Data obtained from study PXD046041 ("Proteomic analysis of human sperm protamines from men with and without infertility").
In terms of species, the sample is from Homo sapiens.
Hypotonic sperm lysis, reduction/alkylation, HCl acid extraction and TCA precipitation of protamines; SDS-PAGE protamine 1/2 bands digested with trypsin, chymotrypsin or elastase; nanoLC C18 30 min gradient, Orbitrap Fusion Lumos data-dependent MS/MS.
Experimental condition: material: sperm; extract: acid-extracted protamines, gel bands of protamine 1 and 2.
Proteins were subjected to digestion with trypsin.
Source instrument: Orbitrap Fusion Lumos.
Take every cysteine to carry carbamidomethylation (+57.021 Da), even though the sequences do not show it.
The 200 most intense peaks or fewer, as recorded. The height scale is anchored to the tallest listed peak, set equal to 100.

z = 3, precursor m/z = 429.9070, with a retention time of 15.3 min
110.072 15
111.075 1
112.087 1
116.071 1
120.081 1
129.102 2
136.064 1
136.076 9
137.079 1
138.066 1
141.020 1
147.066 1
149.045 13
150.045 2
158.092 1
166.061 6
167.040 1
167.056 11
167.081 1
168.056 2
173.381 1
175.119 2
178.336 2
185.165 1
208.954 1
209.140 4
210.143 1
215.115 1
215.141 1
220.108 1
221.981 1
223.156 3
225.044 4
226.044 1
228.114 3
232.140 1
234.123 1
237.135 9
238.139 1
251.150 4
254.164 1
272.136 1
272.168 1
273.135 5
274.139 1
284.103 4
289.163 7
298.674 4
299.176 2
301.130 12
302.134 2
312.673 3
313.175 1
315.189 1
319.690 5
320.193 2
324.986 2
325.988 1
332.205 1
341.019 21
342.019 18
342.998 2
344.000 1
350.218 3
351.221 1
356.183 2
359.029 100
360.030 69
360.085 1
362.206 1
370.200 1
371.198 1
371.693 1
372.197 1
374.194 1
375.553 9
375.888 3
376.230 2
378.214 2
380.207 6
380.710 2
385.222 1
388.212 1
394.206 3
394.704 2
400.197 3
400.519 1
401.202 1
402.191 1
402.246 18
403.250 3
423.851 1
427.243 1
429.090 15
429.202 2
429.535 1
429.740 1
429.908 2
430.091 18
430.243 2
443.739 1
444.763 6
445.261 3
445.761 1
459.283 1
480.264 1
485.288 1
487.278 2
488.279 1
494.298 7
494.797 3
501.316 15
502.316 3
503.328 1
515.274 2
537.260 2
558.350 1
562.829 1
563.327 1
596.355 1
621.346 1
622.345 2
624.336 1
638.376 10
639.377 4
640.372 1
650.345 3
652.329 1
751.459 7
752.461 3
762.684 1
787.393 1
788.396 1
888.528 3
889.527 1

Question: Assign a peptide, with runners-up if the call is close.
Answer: YHVHLHVLGGR [very strong]

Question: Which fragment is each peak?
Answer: 110.072 immonium H | 111.075 immonium H isotope | 112.087 immonium R-NH3 | 136.076 immonium Y | 137.079 immonium Y isotope | 158.092 y1-NH3 | 175.119 y1 | 215.115 y2-NH3 | 232.140 y2 | 272.136 y3-NH3 | 273.135 a2 | 274.139 a2 isotope | 289.163 y3 | 301.130 b2 | 302.134 b2 isotope | 319.690 y6++ | 320.193 y6++ isotope | 350.218 int. VHL | 351.221 int. VHL isotope | 374.194 int. HVH | 375.553 y10+++ | 375.888 y10+++ isotope | 376.230 y7++ | 385.222 y4-NH3 | 388.212 int. HLH | 394.206 b6++ | 394.704 b6++ isotope | 400.197 b3 | 401.202 b3 isotope | 402.246 y4 | 403.250 y4 isotope | 429.908 precursor+++ | 430.243 precursor+++ isotope | 443.739 b7++ | 444.763 y8++ | 445.261 y8++ isotope | 445.761 y8++ 2nd isotope | 487.278 int. HVHL | 488.279 int. HVHL isotope | 494.298 y9++ | 494.797 y9++ isotope | 501.316 y5 | 502.316 y5 isotope | 537.260 b4 | 562.829 y10++ | 563.327 y10++ isotope | 621.346 y6-NH3 | 622.345 a5 | 638.376 y6 | 639.377 y6 isotope | 650.345 b5 | 751.459 y7 | 752.461 y7 isotope | 787.393 b6 | 788.396 b6 isotope | 888.528 y8 | 889.527 y8 isotope